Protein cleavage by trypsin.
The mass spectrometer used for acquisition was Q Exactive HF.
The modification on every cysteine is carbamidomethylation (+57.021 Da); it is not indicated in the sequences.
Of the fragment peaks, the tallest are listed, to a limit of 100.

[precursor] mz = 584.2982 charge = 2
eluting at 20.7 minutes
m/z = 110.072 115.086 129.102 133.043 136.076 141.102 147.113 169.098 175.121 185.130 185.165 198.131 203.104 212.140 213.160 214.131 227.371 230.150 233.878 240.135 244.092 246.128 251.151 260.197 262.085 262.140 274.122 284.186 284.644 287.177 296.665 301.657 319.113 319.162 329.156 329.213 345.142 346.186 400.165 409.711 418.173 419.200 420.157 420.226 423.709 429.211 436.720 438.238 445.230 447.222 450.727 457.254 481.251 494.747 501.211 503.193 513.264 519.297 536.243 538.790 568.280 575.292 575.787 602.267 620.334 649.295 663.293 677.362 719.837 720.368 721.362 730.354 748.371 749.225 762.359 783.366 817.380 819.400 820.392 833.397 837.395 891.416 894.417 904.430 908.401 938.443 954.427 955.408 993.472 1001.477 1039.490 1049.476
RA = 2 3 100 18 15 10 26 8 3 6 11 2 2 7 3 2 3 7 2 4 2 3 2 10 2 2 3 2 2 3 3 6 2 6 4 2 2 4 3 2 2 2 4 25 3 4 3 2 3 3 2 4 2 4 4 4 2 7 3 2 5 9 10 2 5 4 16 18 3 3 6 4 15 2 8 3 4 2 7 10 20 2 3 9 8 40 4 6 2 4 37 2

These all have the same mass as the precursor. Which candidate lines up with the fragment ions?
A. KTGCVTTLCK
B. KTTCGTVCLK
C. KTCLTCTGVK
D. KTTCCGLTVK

Answer B: KTTCGTVCLK. In terms of matched b and y ions, the counts are 7 for A, 14 for B, 4 for C and 7 for D.

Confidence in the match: very strong
Annotation: 129.102 -> y1-H2O, 133.043 -> imm C(cam), 147.113 -> y1, 212.140 -> b2-H2O, 230.150 -> b2, 260.197 -> y2, 418.173 -> internal CGTV, 419.200 -> y7++, 420.157 -> internal TTCG, 420.226 -> y3, 519.297 -> y4, 575.292 -> p-H2O++, 575.787 -> p-NH3++, 620.334 -> y5, 649.295 -> b6, 677.362 -> y6, 720.368 -> a7, 730.354 -> b7-H2O, 748.371 -> b7, 837.395 -> y7, 908.401 -> b8, 938.443 -> y8, 1039.490 -> y9